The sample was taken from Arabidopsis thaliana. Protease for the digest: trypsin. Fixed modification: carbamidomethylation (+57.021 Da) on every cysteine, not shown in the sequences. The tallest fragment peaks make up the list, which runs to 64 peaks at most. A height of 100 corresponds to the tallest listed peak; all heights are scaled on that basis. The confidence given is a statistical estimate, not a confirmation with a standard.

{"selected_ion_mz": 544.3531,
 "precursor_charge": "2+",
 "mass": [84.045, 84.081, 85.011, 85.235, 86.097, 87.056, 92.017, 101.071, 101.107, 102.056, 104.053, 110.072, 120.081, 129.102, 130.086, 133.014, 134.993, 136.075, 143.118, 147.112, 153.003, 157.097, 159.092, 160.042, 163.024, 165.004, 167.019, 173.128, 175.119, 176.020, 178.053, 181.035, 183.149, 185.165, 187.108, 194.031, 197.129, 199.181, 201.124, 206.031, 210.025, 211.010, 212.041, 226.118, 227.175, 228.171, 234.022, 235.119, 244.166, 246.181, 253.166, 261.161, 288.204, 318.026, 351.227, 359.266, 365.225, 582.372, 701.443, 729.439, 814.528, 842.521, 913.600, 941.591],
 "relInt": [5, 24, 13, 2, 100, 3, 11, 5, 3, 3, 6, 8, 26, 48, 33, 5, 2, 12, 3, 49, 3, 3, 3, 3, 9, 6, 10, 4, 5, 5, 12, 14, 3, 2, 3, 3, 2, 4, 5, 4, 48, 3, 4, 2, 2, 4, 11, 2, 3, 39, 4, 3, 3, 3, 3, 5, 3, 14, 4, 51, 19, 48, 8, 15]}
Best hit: LRQLAFIVK (fairly high)
Matched intensity: 66% | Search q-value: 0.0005 | Residues the ladder does not order: L1-A5
Ion assignments: 86.097 immonium L/I | 729.439 b6 | 147.112 y1 | 842.521 b7 | 129.102 y1-H2O | 246.181 y2 | 130.086 y1-NH3 | 120.081 immonium F | 84.081 immonium K-NH3 | 814.528 a7 | 941.591 b8 | 582.372 b5 | 913.600 a8 | 84.045 immonium Q-NH3 | 101.071 immonium Q | 359.266 y3 | 701.443 a6 | 228.171 y2-H2O | 253.166 b2-NH3 | 365.225 b6++ | 261.161 FI internal | 101.107 immonium K